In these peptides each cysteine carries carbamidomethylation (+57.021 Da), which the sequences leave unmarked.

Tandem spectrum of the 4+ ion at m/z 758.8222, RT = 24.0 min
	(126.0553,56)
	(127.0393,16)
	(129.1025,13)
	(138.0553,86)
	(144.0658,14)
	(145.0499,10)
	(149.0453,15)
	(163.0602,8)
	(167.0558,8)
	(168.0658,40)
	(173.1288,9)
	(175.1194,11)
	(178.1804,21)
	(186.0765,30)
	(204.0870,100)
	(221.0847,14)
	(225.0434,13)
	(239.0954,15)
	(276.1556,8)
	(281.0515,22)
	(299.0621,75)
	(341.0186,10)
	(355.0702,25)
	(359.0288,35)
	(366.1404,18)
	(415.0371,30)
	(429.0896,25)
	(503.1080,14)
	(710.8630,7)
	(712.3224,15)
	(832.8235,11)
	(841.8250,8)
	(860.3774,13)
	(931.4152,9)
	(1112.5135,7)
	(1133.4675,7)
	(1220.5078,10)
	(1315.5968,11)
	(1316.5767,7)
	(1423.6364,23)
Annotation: y(2) +EK at 276.1556, y(8) at 860.3774, y(9) +A at 931.4152, y(11) +SN[+0.9840] at 1133.4675, y(12) +S at 1220.5078, y(1)-H2O at 129.1025, y(13)-NH3 at 1316.5767, b(16)-NH3^2+ at 841.8250
Proposed sequence: QGHSDSHYSSHSSSNTLSSN[+0.9840]ASSAHSDEK
Confidence: low, 55%
Also possible: another sequence or form - low, 45%

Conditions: Experimental condition: organism: Mus musculus; material: brain; treatment: untreated; extract: MAX glycopeptide enrichment. Protein cleavage by trypsin. Acquisition details: instrument Orbitrap Fusion Lumos, fragmentation HCD.